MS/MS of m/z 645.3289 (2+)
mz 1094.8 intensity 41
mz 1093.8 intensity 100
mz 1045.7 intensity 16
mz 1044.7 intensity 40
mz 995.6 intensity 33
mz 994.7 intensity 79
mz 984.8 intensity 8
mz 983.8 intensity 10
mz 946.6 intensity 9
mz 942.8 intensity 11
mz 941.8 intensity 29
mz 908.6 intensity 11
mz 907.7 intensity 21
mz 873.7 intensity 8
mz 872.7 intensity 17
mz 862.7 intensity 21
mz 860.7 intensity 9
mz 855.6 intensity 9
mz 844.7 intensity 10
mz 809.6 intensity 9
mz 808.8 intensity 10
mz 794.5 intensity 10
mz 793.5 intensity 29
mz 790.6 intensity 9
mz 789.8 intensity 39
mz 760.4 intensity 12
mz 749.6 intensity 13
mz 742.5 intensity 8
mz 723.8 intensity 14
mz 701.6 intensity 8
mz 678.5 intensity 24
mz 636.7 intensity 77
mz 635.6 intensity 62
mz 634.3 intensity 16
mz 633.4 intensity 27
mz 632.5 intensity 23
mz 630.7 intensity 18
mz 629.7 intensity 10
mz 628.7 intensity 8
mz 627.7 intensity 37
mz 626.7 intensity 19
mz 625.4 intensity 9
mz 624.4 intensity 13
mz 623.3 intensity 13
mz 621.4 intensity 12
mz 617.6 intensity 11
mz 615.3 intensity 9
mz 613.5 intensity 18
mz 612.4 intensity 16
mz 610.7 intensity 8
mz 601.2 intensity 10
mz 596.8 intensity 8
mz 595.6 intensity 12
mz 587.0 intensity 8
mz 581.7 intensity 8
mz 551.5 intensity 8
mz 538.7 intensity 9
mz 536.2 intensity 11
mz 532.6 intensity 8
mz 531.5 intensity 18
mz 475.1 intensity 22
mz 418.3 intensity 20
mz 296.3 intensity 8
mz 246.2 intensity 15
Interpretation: PVVSNDFIGDAR
How sure: confident, 99%
PTMs: none
Molecular formula: C56H88N16O19
Monoisotopic mass: 1288.6412 Da
Mass error: +1.6 ppm
Matched intensity: 48%
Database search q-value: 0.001
Measured neutral mass: 1288.643 Da
Stretches of unproven order: P1-V2, G9-D10, A11-R12
Peak labels:
246.2  y2
296.3  b3
418.3  y4
531.5  y5
532.6  y5 isotope
595.6  b6-17
636.7  precursor-18(2+)
678.5  y6
742.5  b7-17
793.5  y7
794.5  y7 isotope
872.7  b8
873.7  b8 isotope
907.7  y8
908.6  y8 isotope
994.7  y9
995.6  y9 isotope
1044.7  b10
1045.7  b10 isotope
1093.8  y10
1094.8  y10 isotope

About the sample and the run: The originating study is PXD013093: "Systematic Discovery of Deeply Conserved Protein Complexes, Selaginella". Sample origin: Selaginella moellendorffii. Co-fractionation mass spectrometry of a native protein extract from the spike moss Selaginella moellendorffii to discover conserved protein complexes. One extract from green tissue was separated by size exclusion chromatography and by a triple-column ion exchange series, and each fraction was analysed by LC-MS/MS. Sample conditions: run type: fraction series; material: green tissue; extract: native protein extract, size exclusion chromatography; fraction: SEC fraction 23. The digestion used trypsin. Source instrument: Orbitrap Fusion Lumos. The fragment scans are low resolution (about ±0.5 m/z).